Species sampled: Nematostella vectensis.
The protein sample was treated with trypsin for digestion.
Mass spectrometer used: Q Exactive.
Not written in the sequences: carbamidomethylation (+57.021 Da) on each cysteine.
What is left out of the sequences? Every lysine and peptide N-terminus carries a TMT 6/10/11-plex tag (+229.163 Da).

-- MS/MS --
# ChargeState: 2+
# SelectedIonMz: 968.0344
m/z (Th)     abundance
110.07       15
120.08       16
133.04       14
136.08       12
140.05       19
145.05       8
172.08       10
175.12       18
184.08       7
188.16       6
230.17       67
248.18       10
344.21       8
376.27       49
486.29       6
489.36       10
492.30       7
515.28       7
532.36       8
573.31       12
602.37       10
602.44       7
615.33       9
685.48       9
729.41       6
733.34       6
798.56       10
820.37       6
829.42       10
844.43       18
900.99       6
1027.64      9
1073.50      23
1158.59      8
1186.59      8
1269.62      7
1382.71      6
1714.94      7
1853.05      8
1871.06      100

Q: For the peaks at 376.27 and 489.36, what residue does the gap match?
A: A residue mass of 113.08, that of leucine or isoleucine (L/I), matches the observed gap of 113.09.

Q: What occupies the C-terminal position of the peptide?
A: K, lysine.

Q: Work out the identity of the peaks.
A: 230.17 whole tag, 344.21 b1, 376.27 y1, 489.36 y2, 515.28 b3, 602.44 y3, 685.48 y4-CH4SO, 729.41 b5, 798.56 y5-CH4SO, 844.43 b6, 1027.64 y7-CH4SO, 1073.50 b8, 1158.59 a9, 1186.59 b9, 1269.62 b10-CH4SO, 1382.71 b11-CH4SO

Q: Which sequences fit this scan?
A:
#1 NGNTLDNDIM[Oxidation]LIK (prob. 99%)

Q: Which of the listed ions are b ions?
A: b1, b3, b5, b6, b8 and b9.